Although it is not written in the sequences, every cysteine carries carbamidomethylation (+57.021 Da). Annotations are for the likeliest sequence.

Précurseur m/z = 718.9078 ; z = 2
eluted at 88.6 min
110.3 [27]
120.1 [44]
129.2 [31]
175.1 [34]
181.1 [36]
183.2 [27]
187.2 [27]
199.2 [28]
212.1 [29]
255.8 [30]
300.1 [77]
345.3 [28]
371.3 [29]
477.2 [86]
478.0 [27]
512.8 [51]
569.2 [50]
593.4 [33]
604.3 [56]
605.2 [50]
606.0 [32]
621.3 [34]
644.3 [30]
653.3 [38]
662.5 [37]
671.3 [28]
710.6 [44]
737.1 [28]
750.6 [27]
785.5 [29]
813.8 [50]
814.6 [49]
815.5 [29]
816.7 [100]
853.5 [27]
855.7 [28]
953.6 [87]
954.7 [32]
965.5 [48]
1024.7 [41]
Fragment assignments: imm(H) at 110.3 | y1 at 175.1 | b2-NH3 at 212.1 | b3 at 300.1 | y8++ at 477.2 | y9++ at 512.8 | y5 at 604.3 | b6 at 621.3 | y12++ at 662.5 | y7 at 816.7 | y8 at 953.6 | y8 iso1 at 954.7 | y9 at 1024.7
Match: LDALAHVLNALMR
Posterior probability: 99%
Matched intensity: 43% | Bond coverage: 7 of 12 | Measured neutral mass: 1435.801 Da

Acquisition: Organism of origin: Methylorubrum extorquens PA1. Sample details: strain: PA1; material: bacterial cells. Digestion enzyme: trypsin. Tandem mass spectra were obtained on Orbitrap Fusion by means of HCD fragmentation. Fragment m/z values are accurate only to about 0.5.